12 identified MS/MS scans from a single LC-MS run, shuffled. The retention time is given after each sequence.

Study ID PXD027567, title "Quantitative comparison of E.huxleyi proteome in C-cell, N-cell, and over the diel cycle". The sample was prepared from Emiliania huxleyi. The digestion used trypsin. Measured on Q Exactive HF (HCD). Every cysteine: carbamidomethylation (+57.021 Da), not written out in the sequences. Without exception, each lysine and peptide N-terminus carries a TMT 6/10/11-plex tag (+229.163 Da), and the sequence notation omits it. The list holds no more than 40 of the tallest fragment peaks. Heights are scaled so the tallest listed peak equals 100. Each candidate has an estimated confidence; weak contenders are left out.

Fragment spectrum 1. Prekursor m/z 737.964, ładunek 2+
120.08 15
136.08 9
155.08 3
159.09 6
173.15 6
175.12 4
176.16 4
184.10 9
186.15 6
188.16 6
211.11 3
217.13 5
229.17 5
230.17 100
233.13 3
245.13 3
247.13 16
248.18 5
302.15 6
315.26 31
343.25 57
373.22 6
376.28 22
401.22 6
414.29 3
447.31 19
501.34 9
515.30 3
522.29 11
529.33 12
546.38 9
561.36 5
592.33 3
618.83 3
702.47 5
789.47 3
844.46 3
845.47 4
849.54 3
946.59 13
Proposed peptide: LWPFGVVAK, confident, 99%
Peaks accounted for: immonium F (120.08); immonium W (159.09); int. PF-CO (217.13); tag ion (230.17); int. PF (245.13); int. PFG (302.15); a1 (315.26); b1 (343.25); y1 (376.28); int. PFGV (401.22); y2 (447.31); a2 (501.34); b2 (529.33); y3 (546.38); y5 (702.47); y6 (849.54); y7 (946.59)
Recorded at 214.2 min

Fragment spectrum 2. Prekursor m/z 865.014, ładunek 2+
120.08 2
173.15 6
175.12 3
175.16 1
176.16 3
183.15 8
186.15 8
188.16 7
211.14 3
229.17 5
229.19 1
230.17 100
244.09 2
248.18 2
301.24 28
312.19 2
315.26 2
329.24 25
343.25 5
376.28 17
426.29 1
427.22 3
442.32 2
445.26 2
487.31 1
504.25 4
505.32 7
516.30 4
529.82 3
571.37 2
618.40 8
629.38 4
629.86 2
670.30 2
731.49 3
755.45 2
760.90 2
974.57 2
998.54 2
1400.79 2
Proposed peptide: VPITDNEIIEK, confident, 99%
Peaks accounted for: tag ion (230.17); a1 (301.24); int. PIT (312.19); b1 (329.24); y1 (376.28); b2 (426.29); int. PITD (427.22); y2-H2O (487.31); y2 (505.32); y3 (618.40); int. PITDNE (670.30); y4 (731.49); b5 (755.45); y6 (974.57); b7 (998.54); y10 (1400.79)
Recorded at 157.2 min

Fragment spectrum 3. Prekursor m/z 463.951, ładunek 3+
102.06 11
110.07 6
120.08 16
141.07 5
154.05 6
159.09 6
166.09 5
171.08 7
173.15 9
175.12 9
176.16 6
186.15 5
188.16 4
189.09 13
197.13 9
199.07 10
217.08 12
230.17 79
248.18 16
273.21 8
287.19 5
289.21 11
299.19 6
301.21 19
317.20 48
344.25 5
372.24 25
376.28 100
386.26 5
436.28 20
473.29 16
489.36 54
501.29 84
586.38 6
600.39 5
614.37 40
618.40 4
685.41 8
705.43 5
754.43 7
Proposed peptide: AAELASELK, confident, 99%
Peaks accounted for: immonium E (102.06); int. SE-CO (189.09); int. SE-H2O (199.07); int. SE (217.08); tag ion (230.17); a1 (273.21); b1 (301.21); a2 (344.25); b2 (372.24); y1 (376.28); y6-H2O^2 (436.28); a3 (473.29); y2 (489.36); b3 (501.29); a4 (586.38); y3-H2O (600.39); b4 (614.37); y3 (618.40); b5 (685.41); y4 (705.43); b6-H2O (754.43)
Recorded at 128.9 min

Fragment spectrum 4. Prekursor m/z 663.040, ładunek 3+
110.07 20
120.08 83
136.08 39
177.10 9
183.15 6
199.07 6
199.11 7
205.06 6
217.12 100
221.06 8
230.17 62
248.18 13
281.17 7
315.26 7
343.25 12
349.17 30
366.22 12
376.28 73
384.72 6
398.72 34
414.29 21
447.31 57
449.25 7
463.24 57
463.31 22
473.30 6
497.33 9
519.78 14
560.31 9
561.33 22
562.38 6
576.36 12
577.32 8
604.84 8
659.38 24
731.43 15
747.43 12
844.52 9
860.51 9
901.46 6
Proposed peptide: LAM[Oxidation]LGIM[Oxidation]AFVSESK, confident, 99%
Peaks accounted for: immonium F (120.08); tag ion (230.17); a1 (315.26); b1 (343.25); y1 (376.28); b2 (414.29); y2 (463.31); b3-CH4SO (497.33); b3 (561.33); b5 (731.43); b6 (844.52)
Recorded at 220.2 min

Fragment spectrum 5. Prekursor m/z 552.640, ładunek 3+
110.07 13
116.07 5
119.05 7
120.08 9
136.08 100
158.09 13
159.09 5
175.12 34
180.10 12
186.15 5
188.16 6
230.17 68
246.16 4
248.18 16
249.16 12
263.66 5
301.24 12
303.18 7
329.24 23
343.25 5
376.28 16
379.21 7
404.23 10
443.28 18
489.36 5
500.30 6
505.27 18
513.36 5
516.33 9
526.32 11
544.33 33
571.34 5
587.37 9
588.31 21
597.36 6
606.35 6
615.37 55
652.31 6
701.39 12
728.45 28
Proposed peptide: VNTAIYLM[Oxidation]TTGAR, confident, 99%
Peaks accounted for: immonium Y (136.08); y1-NH3 (158.09); y1 (175.12); tag ion (230.17); y2 (246.16); a1 (301.24); y3 (303.18); b1 (329.24); y4 (404.23); b2 (443.28); y5 (505.27); a3 (516.33); b3-H2O (526.32); b3 (544.33); a4 (587.37); y6-CH4SO (588.31); b4-H2O (597.36); b4 (615.37); y6 (652.31); y7-CH4SO (701.39); b5 (728.45)
Recorded at 120.7 min

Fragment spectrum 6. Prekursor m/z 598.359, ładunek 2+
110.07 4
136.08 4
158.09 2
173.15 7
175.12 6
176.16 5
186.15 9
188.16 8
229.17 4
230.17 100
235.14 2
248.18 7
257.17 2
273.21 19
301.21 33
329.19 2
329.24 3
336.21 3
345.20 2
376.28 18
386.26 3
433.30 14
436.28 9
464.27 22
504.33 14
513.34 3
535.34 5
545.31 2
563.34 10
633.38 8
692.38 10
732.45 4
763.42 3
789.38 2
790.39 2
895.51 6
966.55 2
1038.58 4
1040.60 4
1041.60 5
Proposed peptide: AYVEAGK, confident, 99%
Peaks accounted for: immonium Y (136.08); tag ion (230.17); a1 (273.21); b1 (301.21); y1 (376.28); y2 (433.30); a2 (436.28); b2 (464.27); y3 (504.33); a3 (535.34); b3 (563.34); y4 (633.38); b4 (692.38); y5 (732.45); b5 (763.42); y6 (895.51)
Recorded at 47.0 min

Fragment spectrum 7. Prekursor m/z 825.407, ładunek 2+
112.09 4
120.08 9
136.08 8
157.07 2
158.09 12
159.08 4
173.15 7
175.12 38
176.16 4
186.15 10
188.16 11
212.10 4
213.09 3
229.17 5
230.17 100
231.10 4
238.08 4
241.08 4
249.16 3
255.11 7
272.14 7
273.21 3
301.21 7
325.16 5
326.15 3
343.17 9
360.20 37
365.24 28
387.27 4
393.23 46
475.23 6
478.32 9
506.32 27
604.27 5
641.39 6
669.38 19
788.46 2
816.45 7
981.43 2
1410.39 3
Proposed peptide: YLYFTEEDANR, confident, 99%
Peaks accounted for: immonium R-NH3 (112.09); immonium F (120.08); immonium Y (136.08); y1-NH3 (158.09); y1 (175.12); int. TE-H2O (213.09); tag ion (230.17); int. TE (231.10); y2-NH3 (272.14); y3-NH3 (343.17); y3 (360.20); a1 (365.24); b1 (393.23); y4 (475.23); a2 (478.32); b2 (506.32); y5 (604.27); a3 (641.39); b3 (669.38); a4 (788.46); b4 (816.45); y8 (981.43)
Recorded at 137.4 min

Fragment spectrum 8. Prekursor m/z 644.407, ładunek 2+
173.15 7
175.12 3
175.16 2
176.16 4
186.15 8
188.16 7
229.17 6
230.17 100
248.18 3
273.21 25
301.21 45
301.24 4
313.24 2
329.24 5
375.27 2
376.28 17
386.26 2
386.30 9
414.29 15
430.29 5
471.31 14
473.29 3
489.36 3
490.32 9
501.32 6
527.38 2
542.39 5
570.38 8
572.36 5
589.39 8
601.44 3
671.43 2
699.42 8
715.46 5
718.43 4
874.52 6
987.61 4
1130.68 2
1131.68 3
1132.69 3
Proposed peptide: AIGVEVNK, confident, 99%
Peaks accounted for: tag ion (230.17); a1 (273.21); b1 (301.21); y1 (376.28); a2 (386.30); b2 (414.29); b3 (471.31); y2-NH3 (473.29); y2 (490.32); a4 (542.39); b4 (570.38); y3-NH3 (572.36); y3 (589.39); a5 (671.43); b5 (699.42); y4 (718.43); y6 (874.52); y7 (987.61)
Recorded at 91.2 min

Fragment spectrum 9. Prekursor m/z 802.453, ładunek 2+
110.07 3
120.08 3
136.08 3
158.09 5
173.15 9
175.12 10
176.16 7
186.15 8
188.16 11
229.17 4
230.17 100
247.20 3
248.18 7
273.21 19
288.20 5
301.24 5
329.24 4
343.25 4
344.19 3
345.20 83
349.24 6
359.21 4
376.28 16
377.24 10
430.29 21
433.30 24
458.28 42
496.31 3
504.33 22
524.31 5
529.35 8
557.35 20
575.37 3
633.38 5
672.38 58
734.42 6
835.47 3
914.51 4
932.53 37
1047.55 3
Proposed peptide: DLVDPTTEAGK, confident, 99%
Peaks accounted for: tag ion (230.17); b1 (345.20); y1 (376.28); a2 (430.29); y2 (433.30); b2 (458.28); y3 (504.33); a3 (529.35); b3 (557.35); y4 (633.38); b4 (672.38); y5 (734.42); y6 (835.47); y7-H2O (914.51); y7 (932.53); y8 (1047.55)
Recorded at 102.7 min

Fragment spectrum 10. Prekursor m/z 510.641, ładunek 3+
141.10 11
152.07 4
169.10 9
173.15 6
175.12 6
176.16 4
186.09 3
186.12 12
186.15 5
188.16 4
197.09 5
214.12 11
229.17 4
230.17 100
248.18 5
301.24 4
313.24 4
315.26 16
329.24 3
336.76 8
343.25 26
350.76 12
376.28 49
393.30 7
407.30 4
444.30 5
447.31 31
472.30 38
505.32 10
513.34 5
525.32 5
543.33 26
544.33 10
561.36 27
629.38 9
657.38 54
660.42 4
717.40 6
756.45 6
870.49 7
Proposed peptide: IEANVNVNAK, confident, 99%
Peaks accounted for: int. AN (186.09); int. NV-CO (186.12); int. NV (214.12); tag ion (230.17); a1 (315.26); b1 (343.25); y1 (376.28); a2 (444.30); y2 (447.31); b2 (472.30); b3-H2O (525.32); b3 (543.33); y3-NH3 (544.33); y3 (561.36); a4 (629.38); b4 (657.38); y4 (660.42); b5 (756.45); b6 (870.49)
Recorded at 93.6 min

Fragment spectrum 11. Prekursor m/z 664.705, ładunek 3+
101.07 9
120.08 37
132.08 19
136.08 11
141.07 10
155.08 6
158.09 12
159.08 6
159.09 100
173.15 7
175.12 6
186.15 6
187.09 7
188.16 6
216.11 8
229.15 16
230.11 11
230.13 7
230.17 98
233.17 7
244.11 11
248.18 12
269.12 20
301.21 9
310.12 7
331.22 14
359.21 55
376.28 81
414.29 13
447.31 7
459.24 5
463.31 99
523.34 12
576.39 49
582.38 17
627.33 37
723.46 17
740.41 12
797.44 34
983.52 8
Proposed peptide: EPGNLGWGTQFLSK, confident, 99%
Peaks accounted for: immonium Q (101.07); immonium F (120.08); int. GT-H2O (141.07); int. PG (155.08); int. GT (159.08); immonium W (159.09); int. GW-CO (216.11); int. TQ (230.11); tag ion (230.17); int. GW (244.11); int. PGN (269.12); a1 (331.22); b1 (359.21); y1 (376.28); y2 (463.31); y3 (576.39); b4 (627.33); y4 (723.46); b5 (740.41); b6 (797.44); b7 (983.52)
Recorded at 189.8 min

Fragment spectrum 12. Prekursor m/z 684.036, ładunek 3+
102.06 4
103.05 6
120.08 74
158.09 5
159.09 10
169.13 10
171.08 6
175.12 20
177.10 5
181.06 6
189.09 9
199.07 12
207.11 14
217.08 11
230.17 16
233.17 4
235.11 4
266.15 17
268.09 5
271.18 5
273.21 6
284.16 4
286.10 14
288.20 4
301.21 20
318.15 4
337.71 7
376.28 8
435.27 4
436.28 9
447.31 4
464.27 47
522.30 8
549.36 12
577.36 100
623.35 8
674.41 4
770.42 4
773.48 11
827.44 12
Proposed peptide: AYLPVSESFGFTSFLR, confident, 99%
Peaks accounted for: immonium E (102.06); immonium F (120.08); y1-NH3 (158.09); int. TS-H2O (171.08); y1 (175.12); int. TS (189.09); int. SE-H2O (199.07); int. SF-CO (207.11); int. SE (217.08); tag ion (230.17); int. SF (235.11); int. PVS-H2O (266.15); y2-NH3 (271.18); a1 (273.21); int. PVS (284.16); y2 (288.20); b1 (301.21); y3 (435.27); a2 (436.28); b2 (464.27); y4 (522.30); a3 (549.36); b3 (577.36); y5 (623.35); b4 (674.41); y6 (770.42); b5 (773.48); y7 (827.44)
Recorded at 230.3 min